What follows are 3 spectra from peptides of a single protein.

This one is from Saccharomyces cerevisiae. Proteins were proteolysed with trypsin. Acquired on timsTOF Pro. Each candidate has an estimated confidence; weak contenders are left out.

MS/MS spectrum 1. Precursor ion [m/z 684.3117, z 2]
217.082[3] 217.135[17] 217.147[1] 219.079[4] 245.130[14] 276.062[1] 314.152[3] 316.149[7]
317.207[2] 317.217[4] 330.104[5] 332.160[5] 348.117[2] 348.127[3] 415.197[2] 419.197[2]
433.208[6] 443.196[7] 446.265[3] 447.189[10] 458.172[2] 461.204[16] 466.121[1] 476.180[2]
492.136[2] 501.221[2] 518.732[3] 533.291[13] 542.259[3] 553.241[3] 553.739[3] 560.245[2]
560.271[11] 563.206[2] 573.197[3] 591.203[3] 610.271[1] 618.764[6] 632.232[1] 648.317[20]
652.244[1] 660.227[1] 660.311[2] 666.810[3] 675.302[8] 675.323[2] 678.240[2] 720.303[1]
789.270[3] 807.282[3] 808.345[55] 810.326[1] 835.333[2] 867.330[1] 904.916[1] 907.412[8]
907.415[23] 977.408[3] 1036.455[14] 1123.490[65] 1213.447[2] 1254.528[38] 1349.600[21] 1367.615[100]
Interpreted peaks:
- 1367.615: precursor
- 1123.490: y10
- 808.345: y7
- 1254.528: y11
- 907.415: y8
- 648.317: y6
- 217.135: a2
- 461.204: b4
- 1036.455: y9
- 245.130: b2
- 533.291: y5
- 560.271: b5
- 447.189: int(MSEV)
- 675.302: precursor-H2O++
- 443.196: b4-H2O
- 316.149: y6-NH3++
- 618.764: y11-H2O++
- 433.208: a4
- 332.160: b3
- 219.079: int(MS)
- 317.217: y3
- 553.739: y10-NH3++
- 314.152: b3-H2O
- 217.082: int(SE)
- 542.259: b5-H2O
- 446.265: y4
- 553.241: y10-H2O++
- 518.732: y9++
- 492.136: int(C[Carbamidomethyl]DSE)
- 476.180: int(SEVC[Carbamidomethyl])
- 835.333: b7
- 276.062: int(C[Carbamidomethyl]D)
- 720.303: b6
Proposed sequence: IMSEVC[Carbamidomethyl]DSEVAK (firm)

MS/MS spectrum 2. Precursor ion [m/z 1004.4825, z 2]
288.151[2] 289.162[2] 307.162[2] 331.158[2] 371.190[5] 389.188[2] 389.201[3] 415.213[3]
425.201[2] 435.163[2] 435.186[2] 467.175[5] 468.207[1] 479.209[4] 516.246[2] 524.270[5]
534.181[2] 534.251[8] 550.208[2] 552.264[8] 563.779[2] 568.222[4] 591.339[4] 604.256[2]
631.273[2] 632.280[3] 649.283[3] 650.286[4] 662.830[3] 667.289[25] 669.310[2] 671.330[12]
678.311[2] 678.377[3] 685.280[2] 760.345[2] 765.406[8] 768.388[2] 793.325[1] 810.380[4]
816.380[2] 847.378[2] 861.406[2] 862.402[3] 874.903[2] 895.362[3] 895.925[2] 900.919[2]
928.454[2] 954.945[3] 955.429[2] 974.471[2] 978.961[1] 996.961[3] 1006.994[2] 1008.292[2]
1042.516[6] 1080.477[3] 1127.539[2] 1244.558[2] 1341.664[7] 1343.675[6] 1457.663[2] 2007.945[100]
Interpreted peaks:
- 2007.945: precursor
- 667.289: b6
- 671.330: y12++
- 534.251: b5-H2O
- 765.406: y7
- 552.264: b5
- 1341.664: y12
- 1042.516: y9
- 371.190: b4-H2O
- 467.175: int(STYD)
- 524.270: a5
- 810.380: y14++
- 591.339: y5
- 389.201: b4
- 954.945: y17++
- 678.377: y6
- 649.283: b6-H2O
- 662.830: y12-NH3++
- 1080.477: b10
- 928.454: y8
- 288.151: b3
- 563.779: y10-NH3++
- 847.378: b8-H2O
Proposed sequence: VTSTYDPTTNYSSTTTLR (firm)

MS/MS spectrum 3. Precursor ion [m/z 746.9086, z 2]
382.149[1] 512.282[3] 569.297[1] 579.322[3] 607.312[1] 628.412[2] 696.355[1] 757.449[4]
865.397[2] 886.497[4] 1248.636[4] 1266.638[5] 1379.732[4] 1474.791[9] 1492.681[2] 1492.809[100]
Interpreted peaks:
- 1492.809: precursor
- 1266.638: y10
- 1248.636: y10-H2O
- 757.449: y6
- 886.497: y7
- 1379.732: y11
- 512.282: y8++
- 579.322: a5
- 628.412: y5
- 865.397: b7
- 569.297: y9++
- 607.312: b5
Proposed sequence: LLENHEELNLLR (firm)

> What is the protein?
Phosphatidylinositol 4,5-bisphosphate 5-phosphatase INP54 (INP54, Q08227).

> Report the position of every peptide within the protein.
IMSEVCDSEVAK (184-195), VTSTYDPTTNYSSTTTLR (209-226), LLENHEELNLLR (228-239).

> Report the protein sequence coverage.
11% of the sequence (42 out of 384 residues).